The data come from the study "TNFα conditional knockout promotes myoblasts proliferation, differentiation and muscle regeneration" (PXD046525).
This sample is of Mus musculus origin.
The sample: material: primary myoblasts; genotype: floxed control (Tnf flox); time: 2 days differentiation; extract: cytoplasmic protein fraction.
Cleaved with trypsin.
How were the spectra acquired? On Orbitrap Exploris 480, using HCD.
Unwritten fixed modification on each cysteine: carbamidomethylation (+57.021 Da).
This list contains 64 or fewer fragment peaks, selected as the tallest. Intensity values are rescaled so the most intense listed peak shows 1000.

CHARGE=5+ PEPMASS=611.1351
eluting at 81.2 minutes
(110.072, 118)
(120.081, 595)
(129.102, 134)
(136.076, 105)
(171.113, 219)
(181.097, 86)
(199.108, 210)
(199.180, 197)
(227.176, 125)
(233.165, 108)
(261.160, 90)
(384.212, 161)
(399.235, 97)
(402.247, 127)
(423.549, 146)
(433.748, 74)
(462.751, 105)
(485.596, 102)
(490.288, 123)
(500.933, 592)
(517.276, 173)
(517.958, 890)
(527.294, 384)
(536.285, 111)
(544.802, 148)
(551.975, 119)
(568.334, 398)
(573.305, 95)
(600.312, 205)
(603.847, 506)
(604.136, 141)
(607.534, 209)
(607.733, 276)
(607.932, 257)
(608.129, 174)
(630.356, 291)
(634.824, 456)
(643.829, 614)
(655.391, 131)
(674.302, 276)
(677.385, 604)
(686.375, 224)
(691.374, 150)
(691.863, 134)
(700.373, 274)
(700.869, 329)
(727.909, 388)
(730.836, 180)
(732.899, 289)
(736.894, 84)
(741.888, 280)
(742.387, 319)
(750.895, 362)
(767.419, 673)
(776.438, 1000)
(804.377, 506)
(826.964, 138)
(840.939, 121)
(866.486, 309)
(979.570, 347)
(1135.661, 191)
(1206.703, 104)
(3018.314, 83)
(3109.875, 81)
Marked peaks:
| m/z | ion |
|---|---|
| 110.072 | Imm-H |
| 120.081 | Imm-F |
| 171.113 | int TP-CO |
| 181.097 | int TP-H2O |
| 199.108 | int TP |
| 384.212 | y6 2+ |
| 399.235 | b3 |
| 402.247 | y3 |
| 433.748 | y7 2+ |
| 462.751 | b8 2+ |
| 490.288 | y8 2+ |
| 500.933 | b13 3+ |
| 517.276 | y4 |
| 517.958 | y14 3+ |
| 527.294 | b4 |
| 536.285 | b9 2+ |
| 568.334 | y10 2+ |
| 573.305 | int PTFAGV |
| 600.312 | b10 2+ |
| 603.847 | y11 2+ |
| 607.534 | precursor-H2O 5+ |
| 607.733 | precursor-NH3 5+ |
| 607.932 | precursor-NH3 5+ isotope |
| 608.129 | precursor-NH3 5+ 2nd isotope |
| 630.356 | y5 |
| 634.824 | b11-H2O 2+ |
| 643.829 | b11 2+ |
| 655.391 | b5 |
| 677.385 | y12 2+ |
| 691.374 | b12-H2O 2+ |
| 691.863 | b12-NH3 2+ |
| 700.373 | b12 2+ |
| 700.869 | b12 2+ isotope |
| 727.909 | y13 2+ |
| 741.888 | b13-H2O 2+ |
| 742.387 | b13-NH3 2+ |
| 750.895 | b13 2+ |
| 767.419 | y6 |
| 776.438 | y14 2+ |
| 826.964 | y15 2+ |
| 840.939 | b15-H2O 2+ |
| 866.486 | y7 |
| 979.570 | y8 |
| 1135.661 | y10 |
| 1206.703 | y11 |
Sequence: RELQKPDGFQSLTPTFAGVLVHIDNLR - 99%
Modifications: none
Monoisotopic mass: 3050.6302 Da
Error: +2.9 ppm
Taxon: Mus musculus
Measured neutral mass: 3050.639 Da